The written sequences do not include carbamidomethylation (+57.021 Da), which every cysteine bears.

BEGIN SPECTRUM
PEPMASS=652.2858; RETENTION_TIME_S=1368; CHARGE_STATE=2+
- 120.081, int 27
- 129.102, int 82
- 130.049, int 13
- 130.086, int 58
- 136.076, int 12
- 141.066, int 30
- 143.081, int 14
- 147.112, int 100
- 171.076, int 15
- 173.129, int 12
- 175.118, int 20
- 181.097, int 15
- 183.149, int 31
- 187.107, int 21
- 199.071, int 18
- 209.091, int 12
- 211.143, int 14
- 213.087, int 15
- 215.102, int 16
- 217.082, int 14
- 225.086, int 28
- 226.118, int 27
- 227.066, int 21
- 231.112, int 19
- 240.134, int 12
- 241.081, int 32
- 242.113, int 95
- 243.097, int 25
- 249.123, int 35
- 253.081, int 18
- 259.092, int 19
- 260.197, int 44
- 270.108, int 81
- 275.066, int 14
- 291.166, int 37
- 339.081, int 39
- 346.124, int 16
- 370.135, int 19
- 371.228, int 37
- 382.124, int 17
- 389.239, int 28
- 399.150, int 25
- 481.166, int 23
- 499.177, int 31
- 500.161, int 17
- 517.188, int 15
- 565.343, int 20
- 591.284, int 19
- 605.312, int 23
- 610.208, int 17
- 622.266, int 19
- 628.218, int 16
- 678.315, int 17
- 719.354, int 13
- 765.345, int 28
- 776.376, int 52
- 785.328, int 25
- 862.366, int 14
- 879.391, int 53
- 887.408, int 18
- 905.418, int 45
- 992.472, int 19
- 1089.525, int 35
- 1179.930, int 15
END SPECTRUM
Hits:
* [Delta:H(2)C(2)]-NEEEGNSEEIK (prob. 85%)
* anything else (prob. 15%)
Modifications: an acetaldehyde adduct on the N-terminus | Theoretical neutral mass: 1302.5576 Da | Intensity explained: 44% | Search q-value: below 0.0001 | Observed mass: 1302.557 Da | Residues the ladder does not order: S7-E8
Identified fragments:
129.102: y1-H2O
130.086: y1-NH3
141.066: b1
147.112: y1
242.113: a2
253.081: b2-NH3
260.197: y2
270.108: b2
346.124: internal-SEE
371.228: y3-H2O
382.124: b3-NH3
389.239: y3
399.150: b3
605.312: y5
719.354: y6
776.376: y7
887.408: y8-H2O
905.418: y8

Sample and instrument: The biological source of the sample is Homo sapiens. Conditions of this sample: strain: OCI-AML5; material: cells. The protease here was trypsin. Data were collected with HCD fragmentation on Q Exactive HF.